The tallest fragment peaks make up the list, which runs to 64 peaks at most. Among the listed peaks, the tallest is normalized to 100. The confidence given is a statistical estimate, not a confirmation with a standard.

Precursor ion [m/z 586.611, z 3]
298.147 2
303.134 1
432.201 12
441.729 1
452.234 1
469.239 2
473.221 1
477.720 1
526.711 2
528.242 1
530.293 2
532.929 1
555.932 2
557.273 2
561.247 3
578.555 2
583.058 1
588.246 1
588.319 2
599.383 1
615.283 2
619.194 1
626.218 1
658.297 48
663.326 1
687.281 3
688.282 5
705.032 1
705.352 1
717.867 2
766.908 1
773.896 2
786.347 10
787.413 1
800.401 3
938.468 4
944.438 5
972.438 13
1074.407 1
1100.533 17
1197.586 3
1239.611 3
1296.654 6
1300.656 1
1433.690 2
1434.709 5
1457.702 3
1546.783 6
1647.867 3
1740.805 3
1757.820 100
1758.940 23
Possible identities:
1. YHDRDVWKPEPC(cam)R | 99%
Modifications: carbamidomethylation on C12 | Share of listed intensity explained: 68% | Bond coverage: 7 of 12 | Protein's organism: Homo sapiens | Precursor neutral mass: 1756.811 Da
Ion assignments: y3+ at 432.201, b7-H2O++ at 477.720, y4+ at 561.247, y5+ at 658.297, y10-NH3++ at 663.326, b5+ at 687.281, b6+ at 786.347, a7+ at 944.438, b7+ at 972.438, b8+ at 1100.533, b9+ at 1197.586, y11+ at 1457.702, precursor+ at 1757.820

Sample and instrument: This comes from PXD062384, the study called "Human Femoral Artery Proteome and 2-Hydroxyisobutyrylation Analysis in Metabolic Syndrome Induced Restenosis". organism=Homo sapiens. The peptides come from proteins digested with trypsin. The experiment used timsTOF Pro as its mass spectrometer. Peaks come from MaxQuant's processed lists, in which most multiply charged fragments are given as 1+.